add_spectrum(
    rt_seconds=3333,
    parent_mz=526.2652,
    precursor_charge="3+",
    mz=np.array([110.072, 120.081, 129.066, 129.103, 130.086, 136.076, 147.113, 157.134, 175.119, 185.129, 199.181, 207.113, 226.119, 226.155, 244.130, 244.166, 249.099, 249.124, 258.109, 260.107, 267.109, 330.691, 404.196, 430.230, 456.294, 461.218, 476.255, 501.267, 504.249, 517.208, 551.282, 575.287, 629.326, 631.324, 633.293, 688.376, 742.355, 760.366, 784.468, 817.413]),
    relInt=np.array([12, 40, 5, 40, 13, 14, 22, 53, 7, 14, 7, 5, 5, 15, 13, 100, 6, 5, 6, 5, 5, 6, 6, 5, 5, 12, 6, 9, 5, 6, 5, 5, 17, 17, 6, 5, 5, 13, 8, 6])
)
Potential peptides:
1. AIDKM(+15.99)IEMGAAADPK (confidence 99%)
Modified residues: oxidation on M5
Chemical formula: C66H113N17O23S2
Calculated mass: 1575.7637 Da
Mass error: +6.4 ppm
Intensity explained: 66%
Backbone bonds with an ion: 9 of 14
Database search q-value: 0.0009
Peak assignments: 129.066 = int(GA); 129.103 = y1-H2O; 130.086 = y1-NH3; 147.113 = y1; 157.134 = a2; 185.129 = b2; 226.155 = y2-H2O; 244.130 = int(DK); 244.166 = y2; 258.109 = int(AAD); 260.107 = int(MGA); 430.230 = y4; 501.267 = y5; 504.249 = int(IDKM(+15.99)); 575.287 = b5; 629.326 = y7; 688.376 = b6; 742.355 = y8-H2O; 760.366 = y8; 817.413 = b7

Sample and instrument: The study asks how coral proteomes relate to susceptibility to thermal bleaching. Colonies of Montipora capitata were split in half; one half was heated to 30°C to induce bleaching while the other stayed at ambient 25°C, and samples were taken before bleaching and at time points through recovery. Coral tissue and skeleton crushed, sonicated in 6 M urea, reduced (TCEP), alkylated (IAA), trypsin digested, C18 desalted with PRTC standard; 90 min 5–35% acetonitrile gradient on 40 cm C18 column, Q Exactive HF, DDA. Recorded for this sample: organism: Montipora capitata; material: coral tissue and skeletal matrix. For digestion, trypsin was used. For these spectra the fragmentation method was HCD.